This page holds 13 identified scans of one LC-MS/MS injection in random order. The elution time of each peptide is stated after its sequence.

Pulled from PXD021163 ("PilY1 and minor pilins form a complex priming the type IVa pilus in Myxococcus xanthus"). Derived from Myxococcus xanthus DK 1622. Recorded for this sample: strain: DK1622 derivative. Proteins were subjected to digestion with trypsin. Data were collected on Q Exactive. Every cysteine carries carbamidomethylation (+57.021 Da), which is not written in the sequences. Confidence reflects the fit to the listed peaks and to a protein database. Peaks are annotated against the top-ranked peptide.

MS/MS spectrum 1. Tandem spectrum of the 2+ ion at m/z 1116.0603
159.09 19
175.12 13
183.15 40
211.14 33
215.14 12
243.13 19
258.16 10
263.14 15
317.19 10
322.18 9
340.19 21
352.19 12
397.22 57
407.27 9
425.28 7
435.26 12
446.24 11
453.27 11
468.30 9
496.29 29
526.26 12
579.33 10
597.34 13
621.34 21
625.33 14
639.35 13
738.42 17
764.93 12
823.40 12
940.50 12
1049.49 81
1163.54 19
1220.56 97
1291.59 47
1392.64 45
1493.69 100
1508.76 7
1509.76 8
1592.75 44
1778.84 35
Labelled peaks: 175.12 is y1 +R | 317.19 is y3 +AA | 446.24 is y4 +E | 823.40 is y7 +TFE | 1049.49 is y9 +PE | 1163.54 is y10 +N | 1220.56 is y11 +G | 1291.59 is y12 +A | 1392.64 is y13 +T | 1493.69 is y14 +T | 1592.75 is y15 +V | 1778.84 is y16 +W | 243.13 is b2 +EL | 340.19 is b3 +P | 453.27 is b4 +I | 639.35 is b5 +W | 738.42 is b6 +V | 1509.76 is b14 | 322.18 is b3-H2O | 435.26 is b4-H2O | 621.34 is b5-H2O | 215.14 is a2 | 425.28 is a4 | 183.15 is internal LP-CO | 211.14 is internal LP | 397.22 is internal PIW | 496.29 is internal PIWV | 597.34 is internal PIWVT | 159.09 is immonium W
Likeliest peptide: ELPIWVTTAGNPETFEEAAR, strong, 90%
Recorded at 90.4 min

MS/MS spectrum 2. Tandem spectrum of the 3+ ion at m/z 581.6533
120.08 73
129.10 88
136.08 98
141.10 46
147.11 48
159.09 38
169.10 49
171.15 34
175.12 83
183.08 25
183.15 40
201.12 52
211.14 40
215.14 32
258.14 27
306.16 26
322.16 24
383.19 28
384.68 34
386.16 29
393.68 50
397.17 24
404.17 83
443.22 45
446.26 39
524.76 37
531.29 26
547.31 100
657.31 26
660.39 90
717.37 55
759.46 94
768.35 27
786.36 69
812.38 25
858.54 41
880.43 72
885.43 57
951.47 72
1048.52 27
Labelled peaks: 147.11 is y1 +K | 446.26 is y4 +GLE | 547.31 is y5 +T | 660.39 is y6 +I | 759.46 is y7 +V | 858.54 is y8 +V | 404.17 is b3 +EHH | 657.31 is b6 +PGV | 786.36 is b7 +E | 393.68 is b7^2 | 885.43 is b8 +V | 443.22 is b8^2 | 129.10 is y1-H2O | 258.14 is y2-H2O | 386.16 is b3-H2O | 768.35 is b7-H2O | 384.68 is b7-H2O^2 | 215.14 is internal IT | 383.19 is internal PGVE
Likeliest peptide: EHHPGVEVVVITGLEK, very strong, 99%
Recorded at 55.2 min

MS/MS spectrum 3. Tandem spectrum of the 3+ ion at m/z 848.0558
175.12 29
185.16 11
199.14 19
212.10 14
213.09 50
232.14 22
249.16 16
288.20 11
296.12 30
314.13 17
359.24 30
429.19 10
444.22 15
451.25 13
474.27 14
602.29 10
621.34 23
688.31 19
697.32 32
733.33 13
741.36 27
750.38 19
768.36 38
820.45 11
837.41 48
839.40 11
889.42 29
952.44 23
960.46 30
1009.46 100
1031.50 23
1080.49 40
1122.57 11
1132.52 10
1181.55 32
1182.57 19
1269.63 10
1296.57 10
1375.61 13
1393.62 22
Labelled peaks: 175.12 is y1 +R | 288.20 is y2 +I | 359.24 is y3 +A | 474.27 is y4 +D | 621.34 is y5 +F | 750.38 is y6 +E | 837.41 is y7 +S | 952.44 is y8 +D | 1009.46 is y9 +G | 1080.49 is y10 +A | 1181.55 is y11 +T | 1296.57 is y12 +D | 1393.62 is y13 +P | 697.32 is y13^2 | 199.14 is b2 +VV | 1375.61 is y13-H2O | 688.31 is y13-H2O^2 | 960.46 is b8-H2O | 212.10 is internal NP | 213.09 is internal PD | 296.12 is internal PDT-H2O | 314.13 is internal PDT | 429.19 is internal WNQ
Likeliest peptide: VVWNQSTYGNPDTAGDSEFDAIR, very strong, 99%
Recorded at 66.7 min

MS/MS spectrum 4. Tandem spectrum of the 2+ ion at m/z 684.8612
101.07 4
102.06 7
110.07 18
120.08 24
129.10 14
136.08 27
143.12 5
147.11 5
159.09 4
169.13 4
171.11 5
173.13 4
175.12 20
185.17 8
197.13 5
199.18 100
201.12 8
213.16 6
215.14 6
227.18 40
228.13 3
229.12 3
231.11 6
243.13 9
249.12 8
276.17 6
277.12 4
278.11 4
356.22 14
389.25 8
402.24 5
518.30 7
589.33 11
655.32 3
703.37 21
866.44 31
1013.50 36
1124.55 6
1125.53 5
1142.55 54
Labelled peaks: 175.12 is y1 +R | 276.17 is y2 +T | 389.25 is y3 +L | 518.30 is y4 +E | 589.33 is y5 +A | 703.37 is y6 +N | 866.44 is y7 +Y | 1013.50 is y8 +F | 1142.55 is y9 +E | 227.18 is b2 +LI | 356.22 is b3 +E | 1124.55 is y9-H2O | 1125.53 is y9-NH3 | 199.18 is a2 | 197.13 is internal LT-H2O | 215.14 is internal LT | 243.13 is internal IE | 249.12 is internal EF-CO | 277.12 is internal EF | 278.11 is internal YN | 102.06 is immonium E | 120.08 is immonium F | 136.08 is immonium Y
Likeliest peptide: LIEFYNAELTR, very strong, 99%
Recorded at 66.6 min

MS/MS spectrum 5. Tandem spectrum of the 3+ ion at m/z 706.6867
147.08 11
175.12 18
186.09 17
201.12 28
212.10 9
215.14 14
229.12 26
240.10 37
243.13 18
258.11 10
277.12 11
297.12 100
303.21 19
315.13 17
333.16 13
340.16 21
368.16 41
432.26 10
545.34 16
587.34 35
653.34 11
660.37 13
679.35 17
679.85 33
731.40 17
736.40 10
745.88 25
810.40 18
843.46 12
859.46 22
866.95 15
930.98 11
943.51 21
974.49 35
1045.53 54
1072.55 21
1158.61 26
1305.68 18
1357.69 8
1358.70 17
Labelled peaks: 175.12 is y1 +R | 303.21 is y2 +K | 432.26 is y3 +E | 545.34 is y4 +I | 660.37 is y5 +D | 731.40 is y6 +A | 859.46 is y7 +Q | 974.49 is y8 +D | 1045.53 is y9 +A | 1158.61 is y10 +L | 1305.68 is y11 +F | 653.34 is y11^2 | 745.88 is y13^2 +GQ | 810.40 is y14^2 +E | 866.95 is y15^2 +L | 930.98 is y17^2 +GA | 258.11 is b2 +EQ | 315.13 is b3 +G | 240.10 is b2-H2O | 297.12 is b3-H2O | 368.16 is b4-H2O | 186.09 is internal QG | 201.12 is internal DI-CO | 215.14 is internal LE-CO | 229.12 is internal DI | 243.13 is internal LE | 333.16 is internal GQF
Likeliest peptide: EQGALEGQFLADQADIEKR, very strong, 99%
Recorded at 58.1 min

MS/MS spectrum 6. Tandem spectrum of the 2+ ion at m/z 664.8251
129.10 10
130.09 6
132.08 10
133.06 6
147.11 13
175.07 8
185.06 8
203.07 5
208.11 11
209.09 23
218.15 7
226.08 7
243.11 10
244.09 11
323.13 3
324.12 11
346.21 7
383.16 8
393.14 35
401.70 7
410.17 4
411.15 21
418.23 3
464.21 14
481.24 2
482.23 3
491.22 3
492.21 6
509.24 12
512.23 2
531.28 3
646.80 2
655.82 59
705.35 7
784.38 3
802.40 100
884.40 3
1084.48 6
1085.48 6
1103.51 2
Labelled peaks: 147.11 is y1 +K | 218.15 is y2 +A | 346.21 is y4 +GA | 531.28 is y6 +GQ | 705.35 is y8 +SS | 802.40 is y9 +P | 401.70 is y9^2 | 129.10 is y1-H2O | 130.09 is y1-NH3 | 208.11 is b2-H2O | 209.09 is b2-NH3 | 323.13 is b3-H2O | 324.12 is b3-NH3 | 410.17 is b4-H2O | 411.15 is b4-NH3 | 509.24 is b5-H2O | 655.82 is precursor-H2O^2 | 175.07 is internal SS | 185.06 is internal DS-H2O | 203.07 is internal DS | 243.11 is internal GQG
Likeliest peptide: QPDSVPSSGQGAAK, very strong, 99%
Recorded at 10.7 min

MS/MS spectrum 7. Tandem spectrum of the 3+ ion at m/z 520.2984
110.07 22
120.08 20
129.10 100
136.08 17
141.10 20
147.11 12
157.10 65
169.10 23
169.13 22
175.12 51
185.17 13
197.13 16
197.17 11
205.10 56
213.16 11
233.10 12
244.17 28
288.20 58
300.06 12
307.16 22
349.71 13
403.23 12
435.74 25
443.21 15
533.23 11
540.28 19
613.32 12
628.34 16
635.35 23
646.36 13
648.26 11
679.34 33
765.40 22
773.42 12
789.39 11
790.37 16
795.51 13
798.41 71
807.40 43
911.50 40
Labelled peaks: 175.12 is y1 +R | 288.20 is y2 +L | 628.34 is y6 | 765.40 is y7 +H | 540.28 is y10^2 +SQV | 646.36 is y12^2 +LV | 169.10 is b2 +AP | 141.10 is a2 | 110.07 is immonium H
Likeliest peptide: APVLVSQVHGEGPLR, strong, 90%
Recorded at 44.4 min

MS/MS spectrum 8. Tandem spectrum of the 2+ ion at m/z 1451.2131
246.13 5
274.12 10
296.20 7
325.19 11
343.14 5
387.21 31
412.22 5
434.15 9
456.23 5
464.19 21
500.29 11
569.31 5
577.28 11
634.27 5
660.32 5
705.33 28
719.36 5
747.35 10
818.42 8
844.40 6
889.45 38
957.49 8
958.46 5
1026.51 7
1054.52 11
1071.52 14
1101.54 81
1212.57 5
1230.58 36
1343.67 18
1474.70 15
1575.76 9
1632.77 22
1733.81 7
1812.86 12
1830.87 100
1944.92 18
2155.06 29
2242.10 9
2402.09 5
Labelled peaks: 464.19 is y3 +CER | 577.28 is y4 +I | 705.33 is y6 +GA | 818.42 is y7 +L | 889.45 is y8 +A | 1101.54 is y10 +PD | 1230.58 is y11 +E | 1343.67 is y12 +I | 1474.70 is y13 +M | 1575.76 is y14 +T | 1632.77 is y15 +G | 1733.81 is y16 +T | 1830.87 is y17 +P | 1944.92 is y18 +N | 2155.06 is y20 +PL | 2242.10 is y21 +S | 2402.09 is y22 +C | 387.21 is b3 +LLC | 500.29 is b4 +L | 660.32 is b5 +C | 747.35 is b6 +S | 844.40 is b7 +P | 957.49 is b8 +L | 1071.52 is b9 +N | 1212.57 is y11-H2O | 1812.86 is y17-H2O | 1054.52 is b9-NH3 | 719.36 is a6 | 246.13 is internal LC-CO | 274.12 is internal LC | 325.19 is internal PLN | 412.22 is internal SPLN | 434.15 is internal CLC
Likeliest peptide: LLCLCSPLNPTGTMIEPDALGAICER, strong, 90%
Recorded at 103.9 min

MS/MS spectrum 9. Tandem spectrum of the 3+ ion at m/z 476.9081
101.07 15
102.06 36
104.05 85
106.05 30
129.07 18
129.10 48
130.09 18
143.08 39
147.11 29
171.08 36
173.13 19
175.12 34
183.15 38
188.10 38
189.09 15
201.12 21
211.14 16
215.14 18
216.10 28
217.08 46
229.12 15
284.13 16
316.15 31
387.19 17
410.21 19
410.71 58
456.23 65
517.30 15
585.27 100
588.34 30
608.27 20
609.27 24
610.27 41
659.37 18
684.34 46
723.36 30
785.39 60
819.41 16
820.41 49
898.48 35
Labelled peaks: 175.12 is y1 +R | 456.23 is y4 +GSH | 585.27 is y5 +E | 684.34 is y6 +V | 785.39 is y7 +T | 898.48 is y8 +L | 216.10 is b2 +NT | 284.13 is y5-H2O^2 | 188.10 is a2 | 316.15 is internal SEV | 387.19 is internal TVEG | 102.06 is immonium E
Likeliest peptide: NTSEVLTVEGSHR, very strong, 99%
Recorded at 23.8 min

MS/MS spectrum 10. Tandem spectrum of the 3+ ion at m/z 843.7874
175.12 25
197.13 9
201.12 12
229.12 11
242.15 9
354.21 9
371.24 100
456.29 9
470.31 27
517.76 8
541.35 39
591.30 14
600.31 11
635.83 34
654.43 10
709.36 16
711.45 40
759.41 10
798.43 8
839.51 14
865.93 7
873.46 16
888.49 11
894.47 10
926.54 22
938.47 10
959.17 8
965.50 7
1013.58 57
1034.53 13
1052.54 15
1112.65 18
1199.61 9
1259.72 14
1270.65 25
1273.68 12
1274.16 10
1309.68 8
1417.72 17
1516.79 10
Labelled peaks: 175.12 is y1 +R | 371.24 is y3 +PV | 470.31 is y4 +V | 541.35 is y5 +A | 654.43 is y6 +I | 711.45 is y7 +G | 839.51 is y8 +Q | 926.54 is y9 +S | 1013.58 is y10 +S | 1112.65 is y11 +V | 1259.72 is y12 +F | 201.12 is b2 +LS | 456.29 is b4 +VR | 894.47 is b8 | 965.50 is b9 +A | 1052.54 is b10 +S | 1199.61 is b11 +F | 600.31 is b11^2 | 1270.65 is b12 +A | 635.83 is b12^2 | 1417.72 is b13 +F | 709.36 is b13^2 | 1516.79 is b14 +V | 938.47 is b18^2 | 354.21 is y3-NH3 | 1034.53 is b10-H2O | 517.76 is b10-H2O^2 | 591.30 is b11-H2O^2 | 197.13 is internal VP | 242.15 is internal GIA
Likeliest peptide: LSVRPPEDASFAFVSSQGIAVPVR, very strong, 99%
Recorded at 83.9 min

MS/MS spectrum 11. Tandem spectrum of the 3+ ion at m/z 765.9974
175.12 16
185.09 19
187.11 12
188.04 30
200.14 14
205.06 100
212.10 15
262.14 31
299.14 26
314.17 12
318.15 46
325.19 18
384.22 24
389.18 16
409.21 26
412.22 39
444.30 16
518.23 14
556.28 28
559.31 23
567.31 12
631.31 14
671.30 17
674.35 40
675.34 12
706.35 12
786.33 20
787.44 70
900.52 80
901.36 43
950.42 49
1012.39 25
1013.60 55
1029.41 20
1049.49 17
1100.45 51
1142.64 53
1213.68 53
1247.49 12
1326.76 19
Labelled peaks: 262.14 is y2 +DK | 409.21 is y3 +F | 556.28 is y4 +F | 671.30 is y5 +D | 786.33 is y6 +D | 901.36 is y7 +D | 1029.41 is y8 +Q | 1100.45 is y9 +A | 1247.49 is y10 +M[Oxidation] | 185.09 is b2 +SP | 299.14 is b3 +N | 412.22 is b4 +I | 706.35 is b6 +FF | 950.42 is b8 +ED | 1049.49 is b9 +V | 1012.39 is y8-NH3 | 384.22 is a4 | 318.15 is internal VM[Oxidation]A | 325.19 is internal PNI
Likeliest peptide: SPNIFFEDVM[Oxidation]AQDDDFFDK, very strong, 99%
Recorded at 95.7 min

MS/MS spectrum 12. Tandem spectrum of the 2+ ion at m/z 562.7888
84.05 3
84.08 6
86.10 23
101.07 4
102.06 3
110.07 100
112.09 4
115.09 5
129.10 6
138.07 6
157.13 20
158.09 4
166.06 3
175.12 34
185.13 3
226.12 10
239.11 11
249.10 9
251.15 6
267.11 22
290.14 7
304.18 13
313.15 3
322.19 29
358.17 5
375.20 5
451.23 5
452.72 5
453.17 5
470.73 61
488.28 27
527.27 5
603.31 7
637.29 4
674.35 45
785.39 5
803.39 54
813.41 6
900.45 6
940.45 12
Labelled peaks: 175.12 is y1 +R | 375.20 is y3 +AE | 488.28 is y4 +I | 603.31 is y5 +D | 674.35 is y6 +A | 803.39 is y7 +E | 940.45 is y8 +H | 470.73 is y8^2 | 527.27 is y9^2 +L | 185.13 is b2 +AL | 322.19 is b3 +H | 451.23 is b4 +E | 637.29 is b6 +AD | 158.09 is y1-NH3 | 358.17 is y3-NH3 | 304.18 is b3-H2O | 157.13 is a2 | 239.11 is internal HE-CO | 249.10 is internal HE-H2O | 251.15 is internal LH | 267.11 is internal HE | 84.05 is immonium E-H2O | 86.10 is immonium L/I | 102.06 is immonium E | 110.07 is immonium H | 112.09 is immonium R-NH3
Likeliest peptide: ALHEADIAER, very strong, 99%
Recorded at 17.1 min

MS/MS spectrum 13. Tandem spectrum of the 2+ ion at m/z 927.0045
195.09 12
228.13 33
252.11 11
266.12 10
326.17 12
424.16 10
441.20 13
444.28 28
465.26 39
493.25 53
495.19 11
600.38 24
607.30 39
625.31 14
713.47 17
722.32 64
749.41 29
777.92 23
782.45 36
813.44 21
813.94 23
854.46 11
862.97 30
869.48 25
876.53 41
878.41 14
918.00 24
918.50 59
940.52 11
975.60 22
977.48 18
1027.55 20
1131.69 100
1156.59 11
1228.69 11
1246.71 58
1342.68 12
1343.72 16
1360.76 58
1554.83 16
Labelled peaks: 444.28 is y4 | 600.38 is y5 +R | 713.47 is y6 +I | 876.53 is y7 +Y | 975.60 is y8 +V | 1131.69 is y10 +GV | 1246.71 is y11 +D | 1360.76 is y12 +N | 749.41 is y13^2 +H | 1554.83 is y14 +G | 777.92 is y14^2 | 813.44 is y15^2 +A | 228.13 is b3 +GAV | 493.25 is b6 +AGH | 607.30 is b7 +N | 722.32 is b8 +D | 878.41 is b10 +GV | 977.48 is b11 +V | 854.46 is y16-NH3^2 | 465.26 is a6 | 918.00 is precursor-H2O^2 | 918.50 is precursor-NH3^2 | 195.09 is internal GH | 252.11 is internal HN | 266.12 is internal AGH | 424.16 is internal GHND | 813.94 is y15^2 iso1
Likeliest peptide: GAVAGHNDGVVYIRPSIK, very strong, 99%
Recorded at 38.6 min